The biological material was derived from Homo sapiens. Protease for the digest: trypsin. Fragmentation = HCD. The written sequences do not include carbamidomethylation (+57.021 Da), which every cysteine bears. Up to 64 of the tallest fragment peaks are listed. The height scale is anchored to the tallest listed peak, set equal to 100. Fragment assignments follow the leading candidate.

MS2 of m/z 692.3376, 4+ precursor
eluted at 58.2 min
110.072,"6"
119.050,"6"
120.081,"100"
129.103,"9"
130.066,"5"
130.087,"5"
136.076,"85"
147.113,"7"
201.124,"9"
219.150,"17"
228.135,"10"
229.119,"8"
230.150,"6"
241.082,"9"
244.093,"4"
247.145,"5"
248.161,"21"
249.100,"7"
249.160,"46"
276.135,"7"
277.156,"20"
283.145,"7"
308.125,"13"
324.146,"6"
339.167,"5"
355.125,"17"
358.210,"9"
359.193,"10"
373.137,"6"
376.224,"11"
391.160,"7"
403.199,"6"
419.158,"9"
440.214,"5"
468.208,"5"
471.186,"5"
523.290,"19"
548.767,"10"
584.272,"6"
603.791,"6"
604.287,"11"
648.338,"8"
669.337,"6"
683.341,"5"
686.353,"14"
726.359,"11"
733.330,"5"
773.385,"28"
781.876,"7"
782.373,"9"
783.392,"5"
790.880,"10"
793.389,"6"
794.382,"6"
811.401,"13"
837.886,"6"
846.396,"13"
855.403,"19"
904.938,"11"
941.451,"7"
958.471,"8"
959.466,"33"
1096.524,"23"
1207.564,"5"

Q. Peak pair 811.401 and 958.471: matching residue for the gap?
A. The spacing comes out at 147.070. That corresponds to phenylalanine (F), residue mass 147.068.

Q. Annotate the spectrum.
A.
y1: 147.113
y2: 248.161
y4: 523.290
y5: 686.353
y6: 773.385
y7: 959.466
y8: 1096.524
y8^2: 548.767
y10^2: 669.337
y11^2: 726.359
y12^2: 790.880
y13^2: 855.403
y14^2: 904.938
b2: 277.156
b3: 376.224
b6: 648.338
b7: 811.401
b8: 958.471
y1-H2O: 129.103
y1-NH3: 130.087
y2-H2O: 230.150
y3-NH3: 359.193
y9-NH3: 1207.564
y9-H2O^2: 603.791
y9-NH3^2: 604.287
y12-H2O^2: 781.876
y12-NH3^2: 782.373
y13-H2O^2: 846.396
b3-H2O: 358.210
b7-H2O: 793.389
b7-NH3: 794.382
b8-NH3: 941.451
a2: 249.160
int(VE-CO): 201.124
int(FV-CO): 219.150
int(VQ): 228.135
int(VE): 229.119
int(EN): 244.093
int(FV): 247.145
int(FQ): 276.135
int(SGY): 308.125
int(HW): 324.146
int(EEN-H2O): 355.125
int(EEN): 373.137
H immonium: 110.072
F immonium: 120.081
Y immonium: 136.076

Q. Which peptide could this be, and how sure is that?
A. {"YIVQSGYFVEENLQHWSYFQTK": "secure"}

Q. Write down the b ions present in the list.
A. b2, b3, b6, b7 and b8.

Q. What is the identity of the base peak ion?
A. m/z 120.081: F immonium, the immonium ion of phenylalanine.

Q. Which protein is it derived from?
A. ADP-ribosylhydrolase ARH1 (ADPRH, P54922), residues 205 to 226.

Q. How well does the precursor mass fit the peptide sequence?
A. The error is +3.2 ppm, given a calculated m/z of 692.3354.